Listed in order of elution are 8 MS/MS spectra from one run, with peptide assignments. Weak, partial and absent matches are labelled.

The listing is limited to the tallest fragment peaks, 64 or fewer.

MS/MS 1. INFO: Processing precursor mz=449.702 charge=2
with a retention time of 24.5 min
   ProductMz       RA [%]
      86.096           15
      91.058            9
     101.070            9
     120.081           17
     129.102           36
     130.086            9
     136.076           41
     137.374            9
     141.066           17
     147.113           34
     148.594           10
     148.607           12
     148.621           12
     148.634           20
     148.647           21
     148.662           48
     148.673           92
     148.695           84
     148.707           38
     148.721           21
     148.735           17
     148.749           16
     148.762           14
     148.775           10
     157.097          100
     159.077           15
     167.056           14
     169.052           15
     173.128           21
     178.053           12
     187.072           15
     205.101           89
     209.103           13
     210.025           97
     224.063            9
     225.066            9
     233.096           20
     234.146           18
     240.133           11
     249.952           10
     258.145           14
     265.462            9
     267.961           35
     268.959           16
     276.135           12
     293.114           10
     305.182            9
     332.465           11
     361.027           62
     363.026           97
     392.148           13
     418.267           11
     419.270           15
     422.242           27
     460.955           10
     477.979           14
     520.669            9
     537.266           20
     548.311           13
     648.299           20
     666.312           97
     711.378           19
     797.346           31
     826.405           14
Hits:
  TMEDFQK	very strong
Fragment annotation: 101.070 [imm Q] | 120.081 [imm F] | 129.102 [y1-H2O] | 130.086 [y1-NH3] | 147.113 [y1] | 205.101 [a2] | 233.096 [b2] | 258.145 [y2-NH3] | 392.148 [internal EDF] | 422.242 [y3] | 537.266 [y4] | 648.299 [y5-H2O] | 666.312 [y5] | 797.346 [y6]

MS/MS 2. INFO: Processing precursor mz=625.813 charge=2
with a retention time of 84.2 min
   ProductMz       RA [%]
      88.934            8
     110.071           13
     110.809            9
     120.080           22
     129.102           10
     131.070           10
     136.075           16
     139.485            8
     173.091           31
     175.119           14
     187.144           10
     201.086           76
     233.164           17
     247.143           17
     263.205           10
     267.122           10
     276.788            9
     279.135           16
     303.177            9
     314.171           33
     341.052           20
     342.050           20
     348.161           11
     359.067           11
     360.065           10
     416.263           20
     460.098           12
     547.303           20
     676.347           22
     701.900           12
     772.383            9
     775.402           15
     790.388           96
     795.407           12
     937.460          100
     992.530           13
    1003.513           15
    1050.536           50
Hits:
  AELFNEMLQR	very strong
Fragment annotation: 120.080 [imm F] | 173.091 [a2] | 175.119 [y1] | 201.086 [b2] | 303.177 [y2] | 314.171 [b3] | 416.263 [y3] | 547.303 [y4] | 676.347 [y5] | 772.383 [y6-H2O] | 790.388 [y6] | 937.460 [y7] | 1050.536 [y8]

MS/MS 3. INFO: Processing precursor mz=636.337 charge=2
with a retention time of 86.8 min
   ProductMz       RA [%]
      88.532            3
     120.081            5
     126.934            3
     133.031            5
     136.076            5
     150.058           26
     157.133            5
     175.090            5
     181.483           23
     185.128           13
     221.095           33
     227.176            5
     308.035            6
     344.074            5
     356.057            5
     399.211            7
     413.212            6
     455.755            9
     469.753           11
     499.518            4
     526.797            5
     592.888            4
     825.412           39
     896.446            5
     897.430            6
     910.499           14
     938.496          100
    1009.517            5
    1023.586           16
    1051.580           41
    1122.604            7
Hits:
  AEEREPLIIAM	moderate
Fragment annotation: 150.058 [y1] | 157.133 [internal IA-CO] | 185.128 [internal IA] | 221.095 [y2] | 227.176 [internal LI] | 413.212 [b7 2+] | 469.753 [b8 2+] | 825.412 [b7] | 910.499 [a8] | 938.496 [b8] | 1023.586 [a9] | 1051.580 [b9] | 1122.604 [b10]

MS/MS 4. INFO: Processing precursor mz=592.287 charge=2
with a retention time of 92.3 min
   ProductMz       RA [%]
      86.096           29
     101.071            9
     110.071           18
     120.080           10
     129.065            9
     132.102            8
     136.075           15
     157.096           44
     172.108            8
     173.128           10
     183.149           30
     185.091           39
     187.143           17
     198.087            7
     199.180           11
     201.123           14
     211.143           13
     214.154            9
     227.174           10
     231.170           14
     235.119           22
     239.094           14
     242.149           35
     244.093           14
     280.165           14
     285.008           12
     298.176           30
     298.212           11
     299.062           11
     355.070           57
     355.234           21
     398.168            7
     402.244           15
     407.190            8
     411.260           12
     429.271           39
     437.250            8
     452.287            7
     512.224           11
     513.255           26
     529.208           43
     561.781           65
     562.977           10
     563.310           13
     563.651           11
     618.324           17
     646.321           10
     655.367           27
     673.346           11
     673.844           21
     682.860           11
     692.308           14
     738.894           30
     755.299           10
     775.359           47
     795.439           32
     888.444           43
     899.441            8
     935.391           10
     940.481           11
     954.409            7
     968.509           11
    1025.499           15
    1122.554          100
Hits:
  GADPGMPEPTVL	very strong
Fragment annotation: 86.096 [imm L/I] | 101.071 [a2] | 129.065 [b2] | 132.102 [y1] | 231.170 [y2] | 244.093 [b3] | 398.168 [b5] | 411.260 [y4-H2O] | 429.271 [y4] | 529.208 [b6] | 655.367 [y6] | 755.299 [b8] | 935.391 [b10-H2O] | 940.481 [y9]

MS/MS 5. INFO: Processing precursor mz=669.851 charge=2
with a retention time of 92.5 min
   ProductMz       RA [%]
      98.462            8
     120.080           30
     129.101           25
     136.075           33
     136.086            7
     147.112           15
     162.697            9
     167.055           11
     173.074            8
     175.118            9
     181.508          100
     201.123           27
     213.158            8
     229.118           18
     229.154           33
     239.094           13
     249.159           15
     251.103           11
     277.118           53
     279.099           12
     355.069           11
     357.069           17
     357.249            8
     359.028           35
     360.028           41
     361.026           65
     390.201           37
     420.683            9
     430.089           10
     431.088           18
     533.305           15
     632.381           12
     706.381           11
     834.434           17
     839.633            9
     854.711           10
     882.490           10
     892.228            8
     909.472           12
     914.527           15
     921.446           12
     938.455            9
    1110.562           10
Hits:
  EVYLQDSFKPL	moderate
Fragment annotation: 120.080 [imm F] | 136.075 [imm Y] | 201.123 [a2] | 229.118 [b2] | 229.154 [y2] | 357.249 [y3] | 706.381 [y6] | 834.434 [y7]

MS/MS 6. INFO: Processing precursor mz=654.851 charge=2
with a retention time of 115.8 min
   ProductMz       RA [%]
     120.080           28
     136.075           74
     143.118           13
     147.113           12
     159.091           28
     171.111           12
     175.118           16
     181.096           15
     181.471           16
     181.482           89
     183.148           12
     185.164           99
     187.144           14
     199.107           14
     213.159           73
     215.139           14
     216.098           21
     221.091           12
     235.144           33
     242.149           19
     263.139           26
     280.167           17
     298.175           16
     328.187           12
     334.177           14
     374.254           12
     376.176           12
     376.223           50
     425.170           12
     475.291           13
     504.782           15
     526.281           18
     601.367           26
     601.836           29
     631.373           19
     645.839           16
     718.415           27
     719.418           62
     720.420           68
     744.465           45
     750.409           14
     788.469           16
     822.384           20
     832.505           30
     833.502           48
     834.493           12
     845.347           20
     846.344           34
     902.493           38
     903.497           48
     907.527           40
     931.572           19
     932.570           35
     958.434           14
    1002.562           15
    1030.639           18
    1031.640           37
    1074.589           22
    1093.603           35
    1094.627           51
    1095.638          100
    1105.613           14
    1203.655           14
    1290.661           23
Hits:
  TNWYLETLLR	strong
Fragment annotation: 136.075 [imm Y] | 159.091 [imm W] | 175.118 [y1] | 216.098 [b2] | 631.373 [y5] | 645.839 [parent-H2O 2+] | 744.465 [y6] | 907.527 [y7] | 1093.603 [y8]

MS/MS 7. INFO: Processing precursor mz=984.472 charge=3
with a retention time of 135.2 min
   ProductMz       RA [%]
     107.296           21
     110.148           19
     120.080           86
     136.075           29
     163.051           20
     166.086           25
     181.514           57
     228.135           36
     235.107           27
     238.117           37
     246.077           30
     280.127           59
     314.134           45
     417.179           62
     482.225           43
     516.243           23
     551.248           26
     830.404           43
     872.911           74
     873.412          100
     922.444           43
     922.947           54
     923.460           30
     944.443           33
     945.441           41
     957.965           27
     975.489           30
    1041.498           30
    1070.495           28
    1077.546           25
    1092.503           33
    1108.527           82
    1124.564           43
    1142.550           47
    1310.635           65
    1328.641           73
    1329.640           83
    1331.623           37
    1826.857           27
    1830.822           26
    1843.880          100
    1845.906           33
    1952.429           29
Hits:
  EILHFHYTTWPDFGVPESPASFLNF	strong
Fragment annotation: 120.080 [imm F] | 136.075 [imm Y] | 166.086 [y1] | 228.135 [internal LN] | 235.107 [internal SF] | 280.127 [y2] | 314.134 [internal PES] | 417.179 [internal PDFG] | 482.225 [internal PESPA] | 516.243 [internal PDFGV] | 872.911 [b14 2+] | 873.412 [b14 2+ M+1] | 922.444 [b15 2+] | 922.947 [b15 2+ M+1] | 1041.498 [b8] | 1108.527 [y10] | 1124.564 [b9-H2O] | 1142.550 [b9] | 1310.635 [b10-H2O] | 1328.641 [b10] | 1329.640 [b10 M+1] | 1843.880 [b15]

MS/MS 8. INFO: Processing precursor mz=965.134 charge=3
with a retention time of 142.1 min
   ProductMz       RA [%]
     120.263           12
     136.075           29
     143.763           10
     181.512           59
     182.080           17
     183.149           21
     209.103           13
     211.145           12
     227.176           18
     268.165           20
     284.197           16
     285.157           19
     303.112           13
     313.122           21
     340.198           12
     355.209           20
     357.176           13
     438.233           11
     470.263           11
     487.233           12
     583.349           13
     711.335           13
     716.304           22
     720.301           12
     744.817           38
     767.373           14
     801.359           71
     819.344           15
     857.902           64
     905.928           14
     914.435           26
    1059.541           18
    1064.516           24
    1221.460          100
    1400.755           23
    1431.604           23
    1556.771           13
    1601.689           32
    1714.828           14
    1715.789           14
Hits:
  SANYC(cam)HTSQGDPIGLILLGEVALGNMY	strong
Fragment annotation: 136.075 [imm Y] | 182.080 [y1] | 183.149 [internal PI-CO] | 211.145 [internal PI] | 227.176 [internal LI] | 268.165 [internal PIG] | 284.197 [internal IGL] | 285.157 [internal LGN] | 303.112 [internal GNM] | 313.122 [y2] | 357.176 [internal GEVA] | 716.304 [b13 2+] | 744.817 [b14 2+] | 767.373 [y7] | 801.359 [b15 2+] | 857.902 [b16 2+] | 905.928 [b17-NH3 2+] | 914.435 [b17 2+] | 1221.460 [b11] | 1431.604 [b13] | 1601.689 [b15]

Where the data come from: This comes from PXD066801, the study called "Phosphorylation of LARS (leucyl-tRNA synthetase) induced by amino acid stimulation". The sample was taken from Homo sapiens. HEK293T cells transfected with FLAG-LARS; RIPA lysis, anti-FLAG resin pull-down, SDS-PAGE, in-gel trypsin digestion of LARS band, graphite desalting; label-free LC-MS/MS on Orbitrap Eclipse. Recorded for this sample: strain: HEK293T; material: cells; genotype: overexpression of FLAG-tagged LARS; extract: anti-FLAG affinity purification, in-gel digest of LARS band. Digested with trypsin. What were the spectra measured on? Orbitrap Eclipse.